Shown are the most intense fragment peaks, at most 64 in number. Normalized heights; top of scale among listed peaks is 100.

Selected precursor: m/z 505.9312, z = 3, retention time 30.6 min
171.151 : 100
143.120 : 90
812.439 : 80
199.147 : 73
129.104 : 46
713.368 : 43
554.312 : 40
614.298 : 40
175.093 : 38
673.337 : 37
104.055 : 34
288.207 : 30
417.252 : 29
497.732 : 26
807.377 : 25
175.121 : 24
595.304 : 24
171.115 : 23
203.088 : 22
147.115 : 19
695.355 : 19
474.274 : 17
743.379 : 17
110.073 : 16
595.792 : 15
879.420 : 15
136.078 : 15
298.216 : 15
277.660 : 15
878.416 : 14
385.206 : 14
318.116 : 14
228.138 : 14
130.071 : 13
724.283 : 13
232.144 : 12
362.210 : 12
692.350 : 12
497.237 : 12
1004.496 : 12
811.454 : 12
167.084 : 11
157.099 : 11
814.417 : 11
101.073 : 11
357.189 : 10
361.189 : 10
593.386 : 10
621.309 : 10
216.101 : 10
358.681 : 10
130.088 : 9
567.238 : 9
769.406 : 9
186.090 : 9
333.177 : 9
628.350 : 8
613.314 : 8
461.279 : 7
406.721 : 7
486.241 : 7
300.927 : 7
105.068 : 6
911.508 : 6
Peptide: AVGVGQYQHDVSQK, probability 0.99
Calculated monoisotopic mass: 1514.7478 Da
Matched intensity: 29%
Bonds covered: 8 of 13
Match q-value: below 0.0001
Identified fragments:
147.115 → y1
362.210 → y3
461.279 → y4
713.368 → y6
357.189 → y6²⁺
1004.496 → y8
673.337 → y12²⁺
171.115 → b2
228.138 → b3
621.309 → b12²⁺
129.104 → y1-H2O
130.088 → y1-NH3
695.355 → y6-H2O
143.120 → a2
101.073 → imm. Q
110.073 → imm. H
136.078 → imm. Y
Probable second peptide in the scan: MADAM[Oxidation]IEGR, charge 2, m/z 505.23; its peaks: y1 175.121, b2 203.088, y2 232.144, b3 318.116, y3 361.189, y4 474.274, y6 692.350, y7 807.377, y8 878.416

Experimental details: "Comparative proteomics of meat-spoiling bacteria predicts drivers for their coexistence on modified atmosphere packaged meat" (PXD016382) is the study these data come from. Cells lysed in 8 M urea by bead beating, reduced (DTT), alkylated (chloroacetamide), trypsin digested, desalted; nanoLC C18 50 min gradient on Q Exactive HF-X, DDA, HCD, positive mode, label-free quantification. The sample: material: bacterial cells; medium: meat simulation medium; time: exponential growth phase. The digestion used trypsin. The mass spectrometer used was Q Exactive HF-X, with HCD as the fragmentation method.